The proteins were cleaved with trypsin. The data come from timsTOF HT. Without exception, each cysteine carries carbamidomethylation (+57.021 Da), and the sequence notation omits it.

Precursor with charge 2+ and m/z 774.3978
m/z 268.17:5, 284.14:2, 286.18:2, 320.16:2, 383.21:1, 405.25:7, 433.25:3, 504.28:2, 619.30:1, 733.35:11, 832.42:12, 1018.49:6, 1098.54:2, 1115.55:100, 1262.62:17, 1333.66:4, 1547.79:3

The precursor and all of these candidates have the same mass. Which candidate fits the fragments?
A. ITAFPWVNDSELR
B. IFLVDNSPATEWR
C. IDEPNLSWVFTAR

ITAFPWVNDSELR, labeled A.

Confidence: confident, 99%
Fragment matches:
268.17,b3-H2O
284.14,internal PW
286.18,b3
320.16,internal TAF
383.21,internal PWV
405.25,a4
433.25,b4
504.28,y4
619.30,y5
733.35,y6
832.42,y7
1018.49,y8
1115.55,y9
1262.62,y10
1333.66,y11
1547.79,parent